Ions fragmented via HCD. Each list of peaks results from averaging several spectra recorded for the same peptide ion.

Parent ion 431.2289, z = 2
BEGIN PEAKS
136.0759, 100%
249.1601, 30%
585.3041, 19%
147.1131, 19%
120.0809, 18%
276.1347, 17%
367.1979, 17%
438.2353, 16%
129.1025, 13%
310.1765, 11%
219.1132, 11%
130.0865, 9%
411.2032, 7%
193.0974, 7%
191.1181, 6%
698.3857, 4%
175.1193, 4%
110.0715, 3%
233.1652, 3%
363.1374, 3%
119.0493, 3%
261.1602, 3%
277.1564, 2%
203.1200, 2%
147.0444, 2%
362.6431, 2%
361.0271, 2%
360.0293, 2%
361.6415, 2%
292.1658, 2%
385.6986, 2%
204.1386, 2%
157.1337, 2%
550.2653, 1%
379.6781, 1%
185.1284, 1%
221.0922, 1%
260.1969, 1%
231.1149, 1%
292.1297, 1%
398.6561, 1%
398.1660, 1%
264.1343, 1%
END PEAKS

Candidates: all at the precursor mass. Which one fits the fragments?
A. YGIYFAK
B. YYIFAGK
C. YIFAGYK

Which one? C, YIFAGYK. A count of matched b and y ions gives 3 for A, 3 for B and 7 for C.

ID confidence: very high
Fragment ions:
- 120.0809: F immonium
- 129.1025: y1-H2O
- 130.0865: y1-NH3
- 136.0759: Y immonium
- 147.1131: y1
- 191.1181: FA-CO internal
- 193.0974: GY-CO internal
- 219.1132: FA internal
- 221.0922: GY internal
- 233.1652: IF-CO internal
- 249.1601: a2
- 261.1602: IF internal
- 276.1347: FAG internal
- 277.1564: b2
- 292.1297: AGY internal
- 292.1658: y2-H2O
- 310.1765: y2
- 367.1979: y3
- 438.2353: y4
- 585.3041: y5
- 698.3857: y6